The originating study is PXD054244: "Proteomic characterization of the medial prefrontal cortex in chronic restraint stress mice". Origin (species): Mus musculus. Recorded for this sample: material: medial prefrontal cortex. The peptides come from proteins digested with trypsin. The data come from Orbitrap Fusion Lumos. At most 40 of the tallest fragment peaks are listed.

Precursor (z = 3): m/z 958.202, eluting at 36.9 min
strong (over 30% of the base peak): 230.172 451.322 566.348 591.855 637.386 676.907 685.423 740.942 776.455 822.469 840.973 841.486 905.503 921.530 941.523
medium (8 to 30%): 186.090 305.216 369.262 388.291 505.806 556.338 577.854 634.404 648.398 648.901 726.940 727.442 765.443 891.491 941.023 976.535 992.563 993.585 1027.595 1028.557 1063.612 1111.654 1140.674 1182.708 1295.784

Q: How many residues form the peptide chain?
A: 20 residues long.

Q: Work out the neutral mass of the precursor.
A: Computed: 2871.584 Da. Method: (m/z − 1.00728) × 3.

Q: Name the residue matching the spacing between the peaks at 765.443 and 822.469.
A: Gap of 57.026 observed, consistent with residue mass 57.021 for glycine (G).

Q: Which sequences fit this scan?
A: (tmtpro)-K(tmtpro)SGETALGQAEEAAVGQADK(tmtpro)
Est. probability: 99%
Could also be: nothing close

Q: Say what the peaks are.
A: 451.322 -> y1, 566.348 -> y2, 637.386 -> y3, 765.443 -> y4, 822.469 -> y5, 921.530 -> y6, 992.563 -> y7, 1063.612 -> y8, 369.262 -> b1²⁺, 505.806 -> b4²⁺, 1111.654 -> b5, 556.338 -> b5²⁺, 1182.708 -> b6, 591.855 -> b6²⁺, 1295.784 -> b7, 648.398 -> b7²⁺, 676.907 -> b8²⁺, 740.942 -> b9²⁺, 776.455 -> b10²⁺, 840.973 -> b11²⁺, 905.503 -> b12²⁺, 941.023 -> b13²⁺, 976.535 -> b14²⁺, 993.585 -> b4-NH3, 186.090 -> int. GQ, 305.216 -> intact tag, 648.901 -> b7²⁺+i, 941.523 -> b13²⁺+i

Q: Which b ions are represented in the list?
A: b1, b4, b5, b6, b7, b8, b9, b10, b11, b12, b13 and b14.

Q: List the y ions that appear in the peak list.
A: y1, y2, y3, y4, y5, y6, y7 and y8.

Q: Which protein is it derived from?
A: A-kinase anchor protein 5 (Akap5, D3YVF0), residues 298 to 317.